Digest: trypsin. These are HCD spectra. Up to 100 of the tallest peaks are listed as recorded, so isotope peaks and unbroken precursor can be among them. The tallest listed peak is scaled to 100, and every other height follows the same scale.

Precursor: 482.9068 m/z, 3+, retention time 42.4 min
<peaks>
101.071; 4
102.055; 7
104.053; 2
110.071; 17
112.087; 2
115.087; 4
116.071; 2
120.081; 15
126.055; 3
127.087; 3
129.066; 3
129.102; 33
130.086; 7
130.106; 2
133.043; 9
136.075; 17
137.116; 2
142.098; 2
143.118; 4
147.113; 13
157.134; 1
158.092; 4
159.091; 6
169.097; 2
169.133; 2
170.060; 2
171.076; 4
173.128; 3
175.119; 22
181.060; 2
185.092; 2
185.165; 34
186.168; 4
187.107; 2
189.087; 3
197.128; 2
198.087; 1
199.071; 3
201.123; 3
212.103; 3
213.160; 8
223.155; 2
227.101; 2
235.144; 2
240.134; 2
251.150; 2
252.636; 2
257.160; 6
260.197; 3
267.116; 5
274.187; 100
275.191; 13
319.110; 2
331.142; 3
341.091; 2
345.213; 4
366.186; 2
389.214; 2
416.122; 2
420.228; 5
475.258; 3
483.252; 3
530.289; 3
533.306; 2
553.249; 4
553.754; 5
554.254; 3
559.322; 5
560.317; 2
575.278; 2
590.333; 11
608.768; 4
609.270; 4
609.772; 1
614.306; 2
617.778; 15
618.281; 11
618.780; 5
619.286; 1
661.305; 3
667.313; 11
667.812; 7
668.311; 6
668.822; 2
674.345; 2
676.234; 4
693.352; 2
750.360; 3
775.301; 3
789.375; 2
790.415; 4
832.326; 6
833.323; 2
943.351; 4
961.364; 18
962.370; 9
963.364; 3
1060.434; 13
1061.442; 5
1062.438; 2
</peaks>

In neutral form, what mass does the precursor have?
Take the m/z, subtract 1.00728, multiply what remains by 3, and you get 1445.699 Da.

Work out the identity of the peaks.
mz,ion
175.12,y1
274.19,y2
389.21,y3
559.32,y5
674.35,y6
789.38,y7
617.78,y10^2
667.31,y11^2
213.16,b2
158.09,y1-NH3
257.16,y2-NH3
608.77,y10-H2O^2
185.17,a2
102.06,immonium E
112.09,immonium R-NH3
133.04,immonium C(cam)
186.17,a2 iso1
275.19,y2 iso1
609.27,y10-H2O^2 iso1
609.77,y10-H2O^2 iso2
618.28,y10^2 iso1
618.78,y10^2 iso2
619.29,y10^2 iso3
667.81,y11^2 iso1
668.31,y11^2 iso2

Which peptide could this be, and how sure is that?
IVEC[+57.0215]RDDGIDVR
Probability: 0.99

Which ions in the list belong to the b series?
b2.